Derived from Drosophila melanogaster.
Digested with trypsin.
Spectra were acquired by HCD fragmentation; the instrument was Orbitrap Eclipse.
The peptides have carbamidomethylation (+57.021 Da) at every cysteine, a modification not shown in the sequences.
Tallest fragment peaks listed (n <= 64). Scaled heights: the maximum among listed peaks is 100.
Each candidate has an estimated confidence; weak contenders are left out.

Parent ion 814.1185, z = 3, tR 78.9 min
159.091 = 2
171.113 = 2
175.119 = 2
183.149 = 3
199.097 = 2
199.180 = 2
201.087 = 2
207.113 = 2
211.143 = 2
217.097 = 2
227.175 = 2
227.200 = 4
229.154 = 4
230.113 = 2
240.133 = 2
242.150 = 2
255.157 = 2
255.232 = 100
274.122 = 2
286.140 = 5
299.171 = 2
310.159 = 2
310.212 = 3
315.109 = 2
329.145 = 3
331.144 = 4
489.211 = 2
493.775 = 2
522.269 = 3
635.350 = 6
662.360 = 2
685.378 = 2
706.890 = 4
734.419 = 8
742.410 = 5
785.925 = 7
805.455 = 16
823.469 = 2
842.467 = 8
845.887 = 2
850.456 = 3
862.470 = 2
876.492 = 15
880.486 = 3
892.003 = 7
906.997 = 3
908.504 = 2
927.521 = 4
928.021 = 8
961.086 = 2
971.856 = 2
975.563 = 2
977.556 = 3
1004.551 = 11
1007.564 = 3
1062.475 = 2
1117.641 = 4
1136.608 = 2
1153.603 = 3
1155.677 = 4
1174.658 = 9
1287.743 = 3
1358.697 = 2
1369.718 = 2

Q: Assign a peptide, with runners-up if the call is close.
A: ENQKPLLGICLGLQAAVIEFAR
Conf.: almost certain, 99%
Close rivals: nothing close

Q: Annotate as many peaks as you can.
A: 175.119 y1 | 242.150 int. AAV | 299.171 int. GLQ | 331.144 int. GIC | 493.775 y9-H2O 2+ | 522.269 y4 | 635.350 y5 | 662.360 b12 2+ | 734.419 y6 | 805.455 y7 | 823.469 b7 | 862.470 b8-H2O | 876.492 y8 | 880.486 b8 | 975.563 b9-H2O | 1004.551 y9 | 1117.641 y10 | 1153.603 b10 | 1174.658 y11 | 1287.743 y12

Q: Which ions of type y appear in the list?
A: y1, y4, y5, y6, y7, y8, y9, y10, y11 and y12.

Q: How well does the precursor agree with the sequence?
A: The calculated m/z comes out at 814.1175, for an error of +1.2 ppm.